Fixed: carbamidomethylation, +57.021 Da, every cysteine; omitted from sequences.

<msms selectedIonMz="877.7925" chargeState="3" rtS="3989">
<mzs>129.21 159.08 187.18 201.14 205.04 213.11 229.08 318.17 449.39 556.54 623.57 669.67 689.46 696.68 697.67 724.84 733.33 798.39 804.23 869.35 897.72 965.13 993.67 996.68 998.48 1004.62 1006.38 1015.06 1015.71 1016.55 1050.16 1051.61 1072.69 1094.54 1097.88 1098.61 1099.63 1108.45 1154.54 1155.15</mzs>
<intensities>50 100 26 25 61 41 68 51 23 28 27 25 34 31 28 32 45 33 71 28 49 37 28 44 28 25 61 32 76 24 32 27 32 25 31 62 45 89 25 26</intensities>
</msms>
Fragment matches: 159.08 [imm W], 187.18 [y2-18], 205.04 [y2], 318.17 [y3], 449.39 [b9^2], 798.39 [b8], 897.72 [b9], 996.68 [b10], 1015.06 [b21^2], 1108.45 [b22^2]
Candidates, best first:
1. VALKEGSLVVNSSQGGGTKDTWVLDA - 90%
Elemental formula: C114H187N31O40 | Theoretical neutral mass: 2630.3552 Da | Precursor error: +0.2 ppm | Bond coverage: 7 of 25 | Taxon: Methylorubrum extorquens | Measured neutral mass: 2630.356 Da | Order not fixed by the main ion series: V1-L8, N11-T21, D25-A26

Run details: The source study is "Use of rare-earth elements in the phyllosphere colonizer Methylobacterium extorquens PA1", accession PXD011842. The biological source of the sample is Methylorubrum extorquens PA1. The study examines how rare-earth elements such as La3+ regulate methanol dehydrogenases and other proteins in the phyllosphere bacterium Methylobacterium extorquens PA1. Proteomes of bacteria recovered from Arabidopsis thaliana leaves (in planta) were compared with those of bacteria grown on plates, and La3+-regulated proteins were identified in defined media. Sample conditions: strain: PA1; material: bacterial cells. Proteins were digested with trypsin. Mass spectrometer Orbitrap Fusion, fragmentation HCD. Low-resolution MS/MS; allow 0.5 m/z on fragment masses.